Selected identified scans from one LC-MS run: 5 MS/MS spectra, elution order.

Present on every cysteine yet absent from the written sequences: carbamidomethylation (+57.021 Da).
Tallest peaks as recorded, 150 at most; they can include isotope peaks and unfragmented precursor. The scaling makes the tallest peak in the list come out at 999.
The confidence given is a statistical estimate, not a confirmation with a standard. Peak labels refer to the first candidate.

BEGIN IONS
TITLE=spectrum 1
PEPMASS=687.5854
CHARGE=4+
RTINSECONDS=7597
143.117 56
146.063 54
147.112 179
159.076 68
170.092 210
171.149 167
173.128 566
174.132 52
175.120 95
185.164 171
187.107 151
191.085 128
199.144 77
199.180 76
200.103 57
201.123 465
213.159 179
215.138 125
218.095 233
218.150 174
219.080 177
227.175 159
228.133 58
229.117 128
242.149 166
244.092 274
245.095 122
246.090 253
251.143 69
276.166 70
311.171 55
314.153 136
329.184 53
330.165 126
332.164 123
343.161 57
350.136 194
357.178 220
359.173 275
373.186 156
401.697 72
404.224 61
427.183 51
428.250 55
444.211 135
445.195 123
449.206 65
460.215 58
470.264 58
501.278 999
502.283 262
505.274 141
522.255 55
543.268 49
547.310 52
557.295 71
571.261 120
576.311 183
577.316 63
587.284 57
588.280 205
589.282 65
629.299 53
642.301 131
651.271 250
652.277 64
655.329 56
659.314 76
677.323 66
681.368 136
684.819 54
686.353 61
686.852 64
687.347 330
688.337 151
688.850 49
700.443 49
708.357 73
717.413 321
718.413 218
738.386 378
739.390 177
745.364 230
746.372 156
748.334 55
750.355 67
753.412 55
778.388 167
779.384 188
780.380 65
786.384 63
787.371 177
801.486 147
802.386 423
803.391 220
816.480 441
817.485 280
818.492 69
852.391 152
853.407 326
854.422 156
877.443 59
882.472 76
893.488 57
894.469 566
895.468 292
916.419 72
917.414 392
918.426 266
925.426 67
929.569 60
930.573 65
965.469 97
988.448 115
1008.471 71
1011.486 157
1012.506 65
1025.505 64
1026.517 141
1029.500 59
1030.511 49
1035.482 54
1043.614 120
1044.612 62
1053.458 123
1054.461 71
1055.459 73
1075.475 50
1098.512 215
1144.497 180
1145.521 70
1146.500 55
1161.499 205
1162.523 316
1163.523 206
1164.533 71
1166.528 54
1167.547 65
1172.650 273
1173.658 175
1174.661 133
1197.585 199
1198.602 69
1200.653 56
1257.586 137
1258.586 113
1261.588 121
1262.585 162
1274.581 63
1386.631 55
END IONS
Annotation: [(175.120, "y1"), (276.166, "y2"), (404.224, "y3"), (501.278, "y4"), (251.143, "y4++"), (745.364, "y6"), (373.186, "y6++"), (802.386, "y7"), (401.697, "y7++"), (917.414, "y8"), (988.448, "y9"), (1075.475, "y10"), (1162.523, "y11"), (1261.588, "y12"), (246.090, "b2"), (359.173, "b3"), (588.280, "b6"), (659.314, "b7"), (787.371, "b8"), (1161.499, "b12"), (1274.581, "b13"), (681.368, "y6-CH4SO"), (738.386, "y7-CH4SO"), (1011.486, "y10-CH4SO"), (1098.512, "y11-CH4SO"), (1144.497, "y11-H2O"), (1197.585, "y12-CH4SO"), (218.095, "a2"), (200.103, "internal GAA"), (242.149, "internal GAI"), (244.092, "internal DGA"), (357.178, "internal DGAI"), (502.283, "y4 13C"), (589.282, "b6 13C"), (739.390, "y7-CH4SO 13C"), (746.372, "y6 13C"), (803.391, "y7 13C"), (1163.523, "y11 13C"), (1164.533, "y11 13C2"), (1262.585, "y12 13C")]
Top candidate: NMITGAAQMDGAILVVSSADGPM[Oxidation]PQTR
Conf.: 0.99
Error: +1.3 ppm
Explained intensity: 37%
Stretches of unproven order: N1-M2, T4-A6, M9-A12, L14-V15, P22-M23
Further peaks fit a co-eluting peptide: EIDSEHVDQILAMATSAAR (3+, m/z 686.34): b4 445.195, y5 505.274, y6 576.311, y8 778.388, b10 1166.528

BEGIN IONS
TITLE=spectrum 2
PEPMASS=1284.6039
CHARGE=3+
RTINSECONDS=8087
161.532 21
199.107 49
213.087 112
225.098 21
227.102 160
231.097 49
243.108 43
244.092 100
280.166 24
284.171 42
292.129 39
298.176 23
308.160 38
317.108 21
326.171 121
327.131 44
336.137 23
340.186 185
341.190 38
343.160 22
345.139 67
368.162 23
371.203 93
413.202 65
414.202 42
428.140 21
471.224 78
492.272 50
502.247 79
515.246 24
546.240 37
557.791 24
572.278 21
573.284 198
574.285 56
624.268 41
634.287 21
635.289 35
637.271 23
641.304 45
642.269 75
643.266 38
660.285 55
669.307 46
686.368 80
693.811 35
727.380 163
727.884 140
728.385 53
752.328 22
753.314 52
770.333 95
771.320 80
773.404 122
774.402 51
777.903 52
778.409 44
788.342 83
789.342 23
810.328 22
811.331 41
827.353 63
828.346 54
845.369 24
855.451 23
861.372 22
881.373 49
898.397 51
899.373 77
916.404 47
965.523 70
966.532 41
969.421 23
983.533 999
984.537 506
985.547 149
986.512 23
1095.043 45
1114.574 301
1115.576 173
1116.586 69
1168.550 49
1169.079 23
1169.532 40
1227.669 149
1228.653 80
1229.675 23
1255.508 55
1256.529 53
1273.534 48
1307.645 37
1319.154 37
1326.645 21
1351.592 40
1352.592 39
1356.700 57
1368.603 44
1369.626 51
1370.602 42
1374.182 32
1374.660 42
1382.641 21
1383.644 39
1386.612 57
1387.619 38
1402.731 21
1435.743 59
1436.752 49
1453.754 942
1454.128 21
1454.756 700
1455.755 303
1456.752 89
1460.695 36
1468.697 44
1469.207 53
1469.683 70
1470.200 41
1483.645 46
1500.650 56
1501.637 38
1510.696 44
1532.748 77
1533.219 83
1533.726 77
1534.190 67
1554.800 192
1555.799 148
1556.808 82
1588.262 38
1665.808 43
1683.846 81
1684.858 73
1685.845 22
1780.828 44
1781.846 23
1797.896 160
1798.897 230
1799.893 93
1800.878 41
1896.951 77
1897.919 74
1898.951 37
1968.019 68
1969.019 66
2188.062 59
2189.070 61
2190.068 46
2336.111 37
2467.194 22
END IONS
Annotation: [(284.171, "y2"), (371.203, "y3"), (502.247, "y4"), (573.284, "y5"), (686.368, "y6"), (773.404, "y7"), (983.533, "y9"), (492.272, "y9++"), (1114.574, "y10"), (557.791, "y10++"), (1227.669, "y11"), (1356.700, "y12"), (1453.754, "y13"), (727.380, "y13++"), (1554.800, "y14"), (777.903, "y14++"), (1683.846, "y15"), (1797.896, "y16"), (1896.951, "y17"), (1968.019, "y18"), (2188.062, "y20"), (1468.697, "y27++"), (1532.748, "y29++"), (231.097, "b2"), (546.240, "b5"), (660.285, "b6"), (788.342, "b7"), (845.369, "b8"), (916.404, "b9"), (1273.534, "b13"), (1386.612, "b14"), (243.108, "y4-NH3++"), (965.523, "y9-H2O"), (1435.743, "y13-H2O"), (1665.808, "y15-H2O"), (1374.182, "y25-NH3++"), (1588.262, "y30-NH3++"), (213.087, "b2-H2O"), (326.171, "b3-H2O"), (413.202, "b4-H2O"), (642.269, "b6-H2O"), (770.333, "b7-H2O"), (771.320, "b7-NH3"), (827.353, "b8-H2O"), (828.346, "b8-NH3"), (898.397, "b9-H2O"), (899.373, "b9-NH3"), (1255.508, "b13-H2O"), (1368.603, "b14-H2O"), (1500.650, "b15-NH3"), (199.107, "internal TP"), (225.098, "internal SH"), (227.102, "internal PE"), (244.092, "internal DQ"), (280.166, "internal PLS-H2O"), (292.129, "internal GYA"), (298.176, "internal PLS"), (317.108, "internal SDN"), (327.131, "internal NET-H2O"), (336.137, "internal MFG"), (340.186, "internal PEL"), (343.160, "internal VNE"), (345.139, "internal NET"), (368.162, "internal FGY"), (414.202, "internal DQGL"), (471.224, "internal PELM"), (341.190, "internal PEL 13C"), (574.285, "y5 13C"), (643.266, "b6-H2O 13C"), (727.884, "y13++ 13C"), (728.385, "y13++ 13C2"), (774.402, "y7 13C"), (778.409, "y14++ 13C"), (789.342, "b7 13C"), (966.532, "y9-H2O 13C"), (984.537, "y9 13C"), (985.547, "y9 13C2"), (1115.576, "y10 13C"), (1116.586, "y10 13C2"), (1387.619, "b14 13C"), (1436.752, "y13-H2O 13C"), (1454.756, "y13 13C"), (1455.755, "y13 13C2"), (1456.752, "y13 13C3"), (1469.207, "y27++ 13C"), (1555.799, "y14 13C"), (1556.808, "y14 13C2"), (1684.858, "y15 13C"), (1798.897, "y16 13C"), (1799.893, "y16 13C2"), (1969.019, "y18 13C"), (2189.070, "y20 13C"), (2190.068, "y20 13C2")]
Top candidate: ETLSDNQGAGDQGLMFGYAVNETPELMPLSIAMSHK
Conf.: 0.99
Error: +1.2 ppm
Explained intensity: 82%
Stretches of unproven order: E1-T2, L3-D5, G10-G13, M15-F16, G17-Y18, P28-L29, H35-K36

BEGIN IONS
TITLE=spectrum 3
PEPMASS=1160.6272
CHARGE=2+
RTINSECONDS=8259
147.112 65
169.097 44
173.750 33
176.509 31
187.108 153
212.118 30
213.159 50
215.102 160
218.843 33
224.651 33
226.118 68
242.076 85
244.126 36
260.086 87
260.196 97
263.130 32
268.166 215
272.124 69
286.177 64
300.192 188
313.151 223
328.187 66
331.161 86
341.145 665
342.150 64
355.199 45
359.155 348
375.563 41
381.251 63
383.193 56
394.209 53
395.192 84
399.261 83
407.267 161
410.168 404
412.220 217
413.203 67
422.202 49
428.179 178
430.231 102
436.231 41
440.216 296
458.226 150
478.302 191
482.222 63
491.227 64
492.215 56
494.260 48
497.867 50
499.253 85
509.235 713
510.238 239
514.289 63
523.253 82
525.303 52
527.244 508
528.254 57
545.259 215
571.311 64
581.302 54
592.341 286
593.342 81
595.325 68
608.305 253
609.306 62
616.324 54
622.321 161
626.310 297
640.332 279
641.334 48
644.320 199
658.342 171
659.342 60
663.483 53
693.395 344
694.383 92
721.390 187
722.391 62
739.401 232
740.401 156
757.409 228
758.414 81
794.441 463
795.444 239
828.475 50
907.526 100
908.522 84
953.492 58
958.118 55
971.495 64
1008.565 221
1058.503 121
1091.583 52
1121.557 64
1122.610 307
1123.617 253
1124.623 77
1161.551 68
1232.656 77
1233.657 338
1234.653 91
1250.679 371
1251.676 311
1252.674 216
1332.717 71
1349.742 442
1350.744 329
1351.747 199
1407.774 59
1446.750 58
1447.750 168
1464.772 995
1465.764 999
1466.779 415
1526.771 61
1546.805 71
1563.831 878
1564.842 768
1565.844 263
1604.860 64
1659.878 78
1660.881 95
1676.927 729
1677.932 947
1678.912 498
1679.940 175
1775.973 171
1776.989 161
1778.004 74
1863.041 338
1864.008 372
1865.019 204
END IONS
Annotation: [(147.112, "y1"), (260.196, "y2"), (407.267, "y3"), (478.302, "y4"), (592.341, "y5"), (693.395, "y6"), (794.441, "y7"), (907.526, "y8"), (1008.565, "y9"), (1122.610, "y10"), (1250.679, "y11"), (1349.742, "y12"), (1464.772, "y13"), (1563.831, "y14"), (1676.927, "y15"), (1775.973, "y16"), (1863.041, "y17"), (215.102, "b2"), (272.124, "b3"), (359.155, "b4"), (458.226, "b5"), (545.259, "b6"), (644.320, "b7"), (757.409, "b8"), (971.495, "b10"), (1232.656, "y11-H2O"), (1233.657, "y11-NH3"), (1332.717, "y12-NH3"), (1446.750, "y13-H2O"), (1447.750, "y13-NH3"), (1546.805, "y14-NH3"), (1659.878, "y15-NH3"), (341.145, "b4-H2O"), (440.216, "b5-H2O"), (527.244, "b6-H2O"), (626.310, "b7-H2O"), (739.401, "b8-H2O"), (953.492, "b10-H2O"), (187.108, "a2"), (244.126, "a3"), (331.161, "a4"), (430.231, "a5"), (213.159, "internal VL"), (242.076, "internal DGS-H2O"), (260.086, "internal DGS"), (268.166, "internal VSV-H2O"), (286.177, "internal VSV"), (300.192, "internal SVL"), (328.187, "internal LVD"), (399.261, "internal VSVL"), (342.150, "b4-H2O 13C"), (593.342, "y5 13C"), (740.401, "b8-H2O 13C"), (758.414, "b8 13C"), (795.444, "y7 13C"), (908.522, "y8 13C"), (1123.617, "y10 13C"), (1124.623, "y10 13C2"), (1234.653, "y11-NH3 13C"), (1251.676, "y11 13C"), (1252.674, "y11 13C2"), (1350.744, "y12 13C"), (1351.747, "y12 13C2"), (1465.764, "y13 13C"), (1466.779, "y13 13C2"), (1564.842, "y14 13C"), (1565.844, "y14 13C2"), (1660.881, "y15-NH3 13C"), (1677.932, "y15 13C"), (1776.989, "y16 13C"), (1778.004, "y16 13C2")]
Top candidate: VDGSVSVLVDVQNTLTTNAFLK
Conf.: 0.99
Error: +3.3 ppm
Explained intensity: 72%
Stretches of unproven order: V1-D2

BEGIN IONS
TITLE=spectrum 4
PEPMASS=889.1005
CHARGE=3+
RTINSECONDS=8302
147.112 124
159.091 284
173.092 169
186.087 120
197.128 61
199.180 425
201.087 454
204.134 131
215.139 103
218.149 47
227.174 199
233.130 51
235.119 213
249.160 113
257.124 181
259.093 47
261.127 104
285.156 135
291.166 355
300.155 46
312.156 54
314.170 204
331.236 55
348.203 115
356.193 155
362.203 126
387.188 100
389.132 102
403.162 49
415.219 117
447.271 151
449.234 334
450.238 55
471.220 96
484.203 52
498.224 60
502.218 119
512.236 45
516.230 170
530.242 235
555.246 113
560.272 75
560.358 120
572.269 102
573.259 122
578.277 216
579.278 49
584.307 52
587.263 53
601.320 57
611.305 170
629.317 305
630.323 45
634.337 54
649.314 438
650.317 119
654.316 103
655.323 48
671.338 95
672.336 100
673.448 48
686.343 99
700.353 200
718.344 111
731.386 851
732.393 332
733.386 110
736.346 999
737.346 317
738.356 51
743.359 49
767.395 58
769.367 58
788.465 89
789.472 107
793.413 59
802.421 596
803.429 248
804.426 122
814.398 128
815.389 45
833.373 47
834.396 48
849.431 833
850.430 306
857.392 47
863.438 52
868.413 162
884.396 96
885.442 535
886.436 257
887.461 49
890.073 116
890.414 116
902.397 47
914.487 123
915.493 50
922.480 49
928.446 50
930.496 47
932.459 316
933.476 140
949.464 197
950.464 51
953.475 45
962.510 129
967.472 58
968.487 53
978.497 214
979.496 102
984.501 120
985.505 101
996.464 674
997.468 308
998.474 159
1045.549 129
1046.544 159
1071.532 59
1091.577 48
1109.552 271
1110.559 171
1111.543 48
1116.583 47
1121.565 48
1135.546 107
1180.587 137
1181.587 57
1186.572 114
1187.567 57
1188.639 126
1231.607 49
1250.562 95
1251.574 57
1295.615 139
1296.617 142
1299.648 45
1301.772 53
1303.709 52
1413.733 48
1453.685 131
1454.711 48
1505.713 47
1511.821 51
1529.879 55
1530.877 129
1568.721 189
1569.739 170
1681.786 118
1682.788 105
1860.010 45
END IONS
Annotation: [(147.112, "y1"), (204.134, "y2"), (291.166, "y3"), (362.203, "y4"), (449.234, "y5"), (578.277, "y6"), (649.314, "y7"), (736.346, "y8"), (849.431, "y9"), (996.464, "y10"), (1109.552, "y11"), (1180.587, "y12"), (1295.615, "y13"), (1453.685, "y15"), (1568.721, "y16"), (1681.786, "y17"), (201.087, "b2"), (314.170, "b3"), (415.219, "b4"), (530.242, "b5"), (629.317, "b6"), (700.353, "b7"), (814.398, "b8"), (984.501, "b10"), (560.272, "y6-H2O"), (1045.549, "y11-CH4SO"), (1116.583, "y12-CH4SO"), (512.236, "b5-H2O"), (611.305, "b6-H2O"), (967.472, "b10-NH3"), (173.092, "a2"), (601.320, "a6"), (186.087, "internal AN"), (197.128, "internal IT-H2O"), (215.139, "internal IT"), (233.130, "internal LM[Oxidation]-CO"), (257.124, "internal ANA"), (261.127, "internal LM[Oxidation]"), (285.156, "internal VAN"), (300.155, "internal DAL"), (356.193, "internal VANA"), (387.188, "internal TDVA"), (389.132, "internal DGTD"), (450.238, "y5 13C"), (579.278, "y6 13C"), (630.323, "b6 13C"), (650.317, "y7 13C"), (737.346, "y8 13C"), (738.356, "y8 13C2"), (850.430, "y9 13C"), (985.505, "b10 13C"), (997.468, "y10 13C"), (998.474, "y10 13C2"), (1046.544, "y11-CH4SO 13C"), (1110.559, "y11 13C"), (1181.587, "y12 13C"), (1296.617, "y13 13C"), (1682.788, "y17 13C")]
Top candidate: AEITDVANAVLDGTDALM[Oxidation]LSAESASGK
Conf.: 0.99
Error: -0.1 ppm
Explained intensity: 50%
Stretches of unproven order: A1-E2, A9-V10, G13-T14

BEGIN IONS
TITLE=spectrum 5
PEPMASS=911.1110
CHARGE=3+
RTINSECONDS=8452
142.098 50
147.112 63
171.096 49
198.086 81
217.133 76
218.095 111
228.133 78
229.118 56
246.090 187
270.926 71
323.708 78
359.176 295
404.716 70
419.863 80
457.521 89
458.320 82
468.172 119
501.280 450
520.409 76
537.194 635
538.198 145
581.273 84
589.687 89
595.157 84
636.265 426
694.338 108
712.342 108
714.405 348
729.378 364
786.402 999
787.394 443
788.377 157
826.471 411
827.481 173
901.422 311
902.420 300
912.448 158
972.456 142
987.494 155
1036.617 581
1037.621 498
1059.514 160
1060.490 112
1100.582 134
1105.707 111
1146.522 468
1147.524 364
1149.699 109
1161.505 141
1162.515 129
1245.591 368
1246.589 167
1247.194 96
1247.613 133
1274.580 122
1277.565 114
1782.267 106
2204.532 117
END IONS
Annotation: [(501.280, "y4"), (729.378, "y6"), (786.402, "y7"), (901.422, "y8"), (972.456, "y9"), (1146.522, "y11"), (1245.591, "y12"), (246.090, "b2"), (359.176, "b3"), (1161.505, "b12"), (1274.580, "b13"), (712.342, "y6-NH3"), (218.095, "a2"), (1246.589, "a13"), (902.420, "y8 13C"), (1147.524, "y11 13C"), (1162.515, "b12 13C")]
Top candidate: NMITGAAQMDGAILVVSSADGPMPQTR
Conf.: 0.90
Error: -1.0 ppm
Explained intensity: 42%
Stretches of unproven order: N1-M2, T4-A12, L14-V15, P22-M23, P24-R27

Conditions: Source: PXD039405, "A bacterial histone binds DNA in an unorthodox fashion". Recorded for this sample: organism: Bdellovibrio bacteriovorus; material: cells; extract: whole cell extract; method: Q Exactive, HCD, 120 min gradient. Digest: trypsin. Frag. method: HCD.